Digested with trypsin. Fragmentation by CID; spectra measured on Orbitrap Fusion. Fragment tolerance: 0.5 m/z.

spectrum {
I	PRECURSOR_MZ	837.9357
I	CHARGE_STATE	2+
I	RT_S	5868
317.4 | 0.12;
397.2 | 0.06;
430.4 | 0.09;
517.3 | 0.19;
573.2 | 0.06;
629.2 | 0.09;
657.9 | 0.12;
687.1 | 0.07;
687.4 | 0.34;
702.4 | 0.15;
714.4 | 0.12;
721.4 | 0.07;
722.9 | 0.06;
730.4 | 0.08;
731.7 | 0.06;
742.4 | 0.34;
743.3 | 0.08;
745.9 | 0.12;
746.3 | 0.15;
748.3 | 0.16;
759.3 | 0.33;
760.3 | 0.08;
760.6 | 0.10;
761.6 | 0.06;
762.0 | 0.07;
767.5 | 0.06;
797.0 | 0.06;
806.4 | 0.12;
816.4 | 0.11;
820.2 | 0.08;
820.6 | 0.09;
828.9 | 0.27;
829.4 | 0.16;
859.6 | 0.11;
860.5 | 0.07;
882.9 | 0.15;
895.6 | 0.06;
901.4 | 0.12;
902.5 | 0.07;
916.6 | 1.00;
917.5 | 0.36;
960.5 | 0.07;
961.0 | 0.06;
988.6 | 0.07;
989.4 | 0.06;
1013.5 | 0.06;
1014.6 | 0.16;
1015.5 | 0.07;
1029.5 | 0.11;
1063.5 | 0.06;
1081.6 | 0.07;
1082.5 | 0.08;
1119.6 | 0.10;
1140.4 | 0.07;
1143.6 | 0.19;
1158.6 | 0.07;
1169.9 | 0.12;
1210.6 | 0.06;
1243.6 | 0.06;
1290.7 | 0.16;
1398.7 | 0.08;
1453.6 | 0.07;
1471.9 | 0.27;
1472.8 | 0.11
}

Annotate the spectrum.
317.4 = y3, 430.4 = y4, 517.3 = y5, 687.4 = y7, 859.6 = y9, 916.6 = y10, 1029.5 = y11, 1143.6 = y12, 1290.7 = y13, 702.4 = y14^2, 759.3 = b7, 816.4 = b8, 988.6 = b10, 1158.6 = b12, 1471.9 = b15, 629.2 = b6-NH3, 742.4 = b7-NH3, 1453.6 = b15-H2O, 960.5 = a10, 828.9 = prec-H2O^2, 743.3 = b7-NH3 M+1, 760.3 = b7 M+1, 860.5 = y9 M+1, 917.5 = y10 M+1, 1472.8 = b15 M+1

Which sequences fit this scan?
#1 AAELM(ox)NIGGDGLSLLGK | 0.99

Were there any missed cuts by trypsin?
Missed sites: 0.